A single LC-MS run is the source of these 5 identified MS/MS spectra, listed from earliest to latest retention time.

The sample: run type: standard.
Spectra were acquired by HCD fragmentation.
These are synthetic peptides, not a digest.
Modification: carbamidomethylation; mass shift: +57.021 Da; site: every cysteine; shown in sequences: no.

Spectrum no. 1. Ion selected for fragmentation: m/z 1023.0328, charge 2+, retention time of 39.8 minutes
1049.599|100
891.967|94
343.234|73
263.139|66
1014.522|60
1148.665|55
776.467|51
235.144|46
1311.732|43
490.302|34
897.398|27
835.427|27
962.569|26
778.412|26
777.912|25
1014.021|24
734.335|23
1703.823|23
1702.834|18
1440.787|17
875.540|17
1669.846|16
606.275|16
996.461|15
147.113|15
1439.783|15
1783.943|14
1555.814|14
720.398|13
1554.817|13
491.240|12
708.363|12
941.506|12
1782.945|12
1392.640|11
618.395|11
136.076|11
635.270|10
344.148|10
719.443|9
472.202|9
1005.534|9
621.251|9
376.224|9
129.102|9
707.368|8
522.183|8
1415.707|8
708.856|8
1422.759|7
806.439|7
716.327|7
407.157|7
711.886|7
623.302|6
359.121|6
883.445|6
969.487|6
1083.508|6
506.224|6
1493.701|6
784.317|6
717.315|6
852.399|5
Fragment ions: 129.10: y1-H2O; 136.08: Imm-Y; 147.11: y1; 235.14: a2; 263.14: b2; 343.23: y3; 344.15: LDD internal; 359.12: DDQ internal; 376.22: b3; 407.16: DQY internal; 472.20: LDDQ internal; 490.30: y4; 506.22: DQYV internal; 522.18: DDQY internal; 606.28: b5; 618.40: y5; 711.89: y13-NH3++; 716.33: b6-H2O; 717.32: b6-NH3; 719.44: y6; 720.40: y13++; 734.34: b6; 776.47: y7; 777.91: y14++; 778.41: y14++ M+1; 835.43: y15++; 875.54: y8; 883.45: y16-NH3++; 891.97: y16++; 897.40: b7; 941.51: y17++; 962.57: y9; 996.46: b8; 1014.02: prec-H2O++; 1014.52: prec-NH3++; 1049.60: y10; 1083.51: b9; 1148.67: y11; 1311.73: y12; 1422.76: y13-NH3; 1439.78: y13; 1440.79: y13 M+1; 1554.82: y14; 1555.81: y14 M+1; 1669.85: y15; 1702.83: b15; 1703.82: b15 M+1
Sequence: YVLDDQYVSSVGTKFPVK
How sure: 99%
Explained intensity: 88%

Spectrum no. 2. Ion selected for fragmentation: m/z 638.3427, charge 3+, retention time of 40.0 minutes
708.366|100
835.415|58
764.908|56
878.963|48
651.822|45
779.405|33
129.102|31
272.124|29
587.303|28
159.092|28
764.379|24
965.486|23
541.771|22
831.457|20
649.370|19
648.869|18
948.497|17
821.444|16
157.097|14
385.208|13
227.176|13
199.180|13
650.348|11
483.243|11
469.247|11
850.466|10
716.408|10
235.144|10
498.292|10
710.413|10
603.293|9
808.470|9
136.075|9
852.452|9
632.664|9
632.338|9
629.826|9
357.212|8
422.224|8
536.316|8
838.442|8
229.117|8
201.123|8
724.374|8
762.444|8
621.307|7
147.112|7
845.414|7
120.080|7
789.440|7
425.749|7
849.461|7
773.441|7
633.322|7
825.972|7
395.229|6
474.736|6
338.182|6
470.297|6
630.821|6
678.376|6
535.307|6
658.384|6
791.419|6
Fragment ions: 129.10: a2; 157.10: b2; 199.18: LL-CO internal; 201.12: DL-CO internal; 227.18: LL internal; 229.12: DL internal; 272.12: b3; 357.21: a4; 385.21: b4; 470.30: a5; 498.29: b5; 587.30: y11++; 632.34: prec-H2O+++; 632.66: prec-NH3+++; 651.82: y12++; 708.37: y13++; 764.91: y14++; 821.44: y15++; 878.96: y16++
Sequence: GVDLLLEGVQGESSPTRR
How sure: 90%
Explained intensity: 46%

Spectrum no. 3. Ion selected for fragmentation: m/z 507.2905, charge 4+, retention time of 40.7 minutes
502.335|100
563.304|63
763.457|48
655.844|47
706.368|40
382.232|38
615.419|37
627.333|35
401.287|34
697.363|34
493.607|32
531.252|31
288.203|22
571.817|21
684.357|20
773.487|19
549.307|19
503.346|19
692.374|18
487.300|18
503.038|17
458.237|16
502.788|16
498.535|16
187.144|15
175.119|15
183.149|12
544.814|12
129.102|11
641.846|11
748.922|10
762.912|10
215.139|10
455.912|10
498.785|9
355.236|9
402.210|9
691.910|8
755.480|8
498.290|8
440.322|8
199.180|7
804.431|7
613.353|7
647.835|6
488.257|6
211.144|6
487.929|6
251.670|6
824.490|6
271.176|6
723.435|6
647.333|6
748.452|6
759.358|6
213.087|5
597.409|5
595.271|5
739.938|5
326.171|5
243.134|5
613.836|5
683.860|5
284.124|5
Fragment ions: 175.12: y1; 183.15: PL-CO internal; 187.14: TL-CO internal; 211.14: PL internal; 215.14: TL internal; 243.13: EL internal; 251.67: y4++; 271.18: y2-NH3; 288.20: y2; 401.29: y3; 402.21: b4; 458.24: b8++; 502.34: y4; 502.79: prec-H2O++++; 503.04: prec-NH3++++; 531.25: b5; 563.30: b10++; 597.41: y5-H2O; 615.42: y5; 627.33: b11++; 647.33: b12-NH3++; 647.84: b12-NH3++ M+1; 655.84: b12++; 691.91: y12++; 697.36: b13-H2O++; 706.37: b13++; 739.94: y13-NH3++; 748.45: y13++; 755.48: y7-H2O; 759.36: b7; 762.91: b14++; 773.49: y7; 804.43: b15-H2O++
Sequence: RGTSELDRPLQGTLTLLR
How sure: 99%
Explained intensity: 62%

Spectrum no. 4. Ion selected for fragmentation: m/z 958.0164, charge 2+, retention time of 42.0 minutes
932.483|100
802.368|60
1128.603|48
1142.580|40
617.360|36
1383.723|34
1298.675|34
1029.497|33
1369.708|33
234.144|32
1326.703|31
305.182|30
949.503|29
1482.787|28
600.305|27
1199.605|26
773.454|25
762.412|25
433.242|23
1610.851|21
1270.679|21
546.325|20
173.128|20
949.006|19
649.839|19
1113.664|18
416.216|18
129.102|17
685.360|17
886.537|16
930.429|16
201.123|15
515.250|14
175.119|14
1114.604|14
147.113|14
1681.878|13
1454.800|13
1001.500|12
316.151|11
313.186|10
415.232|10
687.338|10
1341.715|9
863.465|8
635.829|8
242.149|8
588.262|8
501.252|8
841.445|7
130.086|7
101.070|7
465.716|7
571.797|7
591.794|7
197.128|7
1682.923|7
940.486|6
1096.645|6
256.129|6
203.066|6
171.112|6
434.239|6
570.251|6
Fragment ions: 101.07: Imm-Q; 129.10: y1-H2O; 130.09: y1-NH3; 147.11: y1; 171.11: IG internal; 234.14: y2; 242.15: LQ internal; 305.18: y3; 313.19: ALQ internal; 415.23: y4-H2O; 416.22: y4-NH3; 433.24: y4; 515.25: b9++; 546.33: y5; 571.80: b10++; 591.79: b11-NH3++; 600.31: b11++; 617.36: y6; 649.84: b12++; 685.36: b13++; 687.34: b6; 773.45: y8; 802.37: b7; 841.45: b16++; 886.54: y9; 930.43: b8; 949.01: prec-H2O++; 949.50: prec-NH3++; 1001.50: a9; 1029.50: b9; 1096.65: y11-NH3; 1113.66: y11; 1142.58: b10; 1199.61: b11; 1270.68: a12; 1298.68: b12; 1341.72: a13; 1369.71: b13; 1454.80: a14; 1482.79: b14; 1610.85: b15; 1681.88: b16
Sequence: SNSRLEDQVIGVALQASK
How sure: 99%
Explained intensity: 67%

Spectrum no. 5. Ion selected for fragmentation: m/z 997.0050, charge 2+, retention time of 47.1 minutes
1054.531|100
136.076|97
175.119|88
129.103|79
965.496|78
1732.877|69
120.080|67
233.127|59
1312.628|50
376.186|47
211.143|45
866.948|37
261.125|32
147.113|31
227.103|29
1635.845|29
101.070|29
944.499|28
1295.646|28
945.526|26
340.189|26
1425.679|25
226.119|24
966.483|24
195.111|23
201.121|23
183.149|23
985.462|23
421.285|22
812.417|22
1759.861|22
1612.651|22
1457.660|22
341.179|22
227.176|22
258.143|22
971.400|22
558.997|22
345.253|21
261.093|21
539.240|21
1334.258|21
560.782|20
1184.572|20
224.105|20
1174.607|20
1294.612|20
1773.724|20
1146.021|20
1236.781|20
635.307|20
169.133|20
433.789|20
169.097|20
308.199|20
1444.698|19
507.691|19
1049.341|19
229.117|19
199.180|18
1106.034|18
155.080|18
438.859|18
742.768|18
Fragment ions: 120.08: Imm-F; 136.08: Imm-Y; 175.12: y1; 233.13: a2; 261.13: b2; 308.20: PPL internal; 866.95: y15++; 1054.53: y9; 1294.61: y11-H2O; 1312.63: y11; 1425.68: y12; 1635.85: y14; 1732.88: y15
Sequence: YPPPLIEEPAFNVSYTR
How sure: 90%
Explained intensity: 35%